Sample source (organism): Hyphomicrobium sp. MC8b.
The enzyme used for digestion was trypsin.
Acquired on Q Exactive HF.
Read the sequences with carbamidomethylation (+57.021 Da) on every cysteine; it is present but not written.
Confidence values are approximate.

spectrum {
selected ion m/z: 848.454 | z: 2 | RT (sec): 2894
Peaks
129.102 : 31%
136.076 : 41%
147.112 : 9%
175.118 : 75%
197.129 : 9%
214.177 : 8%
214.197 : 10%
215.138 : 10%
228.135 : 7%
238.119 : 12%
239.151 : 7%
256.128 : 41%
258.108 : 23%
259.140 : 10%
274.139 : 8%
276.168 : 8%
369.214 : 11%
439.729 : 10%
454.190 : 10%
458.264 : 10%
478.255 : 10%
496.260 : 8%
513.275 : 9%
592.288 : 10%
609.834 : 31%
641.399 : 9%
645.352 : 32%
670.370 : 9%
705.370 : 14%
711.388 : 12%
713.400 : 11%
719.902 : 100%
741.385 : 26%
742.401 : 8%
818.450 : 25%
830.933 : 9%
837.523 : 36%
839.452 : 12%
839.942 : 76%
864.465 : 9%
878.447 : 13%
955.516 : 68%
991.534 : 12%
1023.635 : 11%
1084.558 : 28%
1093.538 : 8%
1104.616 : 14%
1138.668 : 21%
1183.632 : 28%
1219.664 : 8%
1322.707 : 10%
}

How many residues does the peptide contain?
It contains 15 residues.

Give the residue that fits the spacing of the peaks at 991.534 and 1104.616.
The match is leucine or isoleucine (L/I): gap 113.082, residue mass 113.084.

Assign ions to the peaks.
y1 +R at 175.12; y2 +T at 276.17; y5 +NAM at 592.29; y6 +L at 705.37; y7 +L at 818.45; y8 +H at 955.52; y8++ at 478.26; y9 +E at 1084.56; y10 +V at 1183.63; y11++ +R at 670.37; y12++ +V at 719.90; b3 +AGE at 258.11; b5 +VR at 513.28; b7 +VE at 741.39; b8 +H at 878.45; b8++ at 439.73; b9 +L at 991.53; b10 +L at 1104.62; b11++ +N at 609.83; b12++ +A at 645.35; y2-NH3 at 259.14; y11-NH3 at 1322.71; y12-NH3++ at 711.39; a7 at 713.40; parent-H2O++ at 839.45; parent-NH3++ at 839.94; LN internal at 228.14

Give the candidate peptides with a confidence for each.
AGEVRVEHLLNAMTR, probability 0.99